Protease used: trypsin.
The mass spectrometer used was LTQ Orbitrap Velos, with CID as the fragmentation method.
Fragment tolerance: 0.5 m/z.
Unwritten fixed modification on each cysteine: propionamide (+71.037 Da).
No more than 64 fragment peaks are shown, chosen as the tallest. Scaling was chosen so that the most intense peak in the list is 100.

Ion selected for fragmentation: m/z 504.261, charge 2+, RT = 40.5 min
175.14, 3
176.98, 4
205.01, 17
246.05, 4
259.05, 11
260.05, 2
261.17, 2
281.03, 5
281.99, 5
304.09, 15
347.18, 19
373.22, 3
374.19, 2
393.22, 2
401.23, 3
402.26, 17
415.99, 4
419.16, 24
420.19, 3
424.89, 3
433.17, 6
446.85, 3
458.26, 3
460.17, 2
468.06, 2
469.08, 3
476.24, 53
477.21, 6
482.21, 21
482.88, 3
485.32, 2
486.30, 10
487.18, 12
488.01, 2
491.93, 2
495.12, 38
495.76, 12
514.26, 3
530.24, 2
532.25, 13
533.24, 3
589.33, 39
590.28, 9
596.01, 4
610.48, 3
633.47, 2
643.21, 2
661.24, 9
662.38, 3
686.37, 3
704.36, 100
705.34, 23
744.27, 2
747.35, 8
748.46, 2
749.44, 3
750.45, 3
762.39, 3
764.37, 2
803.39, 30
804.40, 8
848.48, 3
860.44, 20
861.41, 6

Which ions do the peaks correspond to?
175.14 = y1, 176.98 = a2, 205.01 = b2, 246.05 = y2, 304.09 = b3, 347.18 = y3, 401.23 = b4-H2O, 402.26 = y7++, 419.16 = b4, 420.19 = b4 isotope, 458.26 = y4-H2O, 476.24 = y4, 477.21 = y4 isotope, 495.12 = prec-H2O++, 514.26 = b5-H2O, 532.25 = b5, 533.24 = b5 isotope, 589.33 = y5, 590.28 = y5 isotope, 643.21 = b6-H2O, 661.24 = b6, 662.38 = b6 isotope, 686.37 = y6-H2O, 704.36 = y6, 705.34 = y6 isotope, 762.39 = b7, 803.39 = y7, 804.40 = y7 isotope, 860.44 = y8, 861.41 = y8 isotope

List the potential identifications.
FGVDLETAR
Confidence: 99%
Alternatives: n/a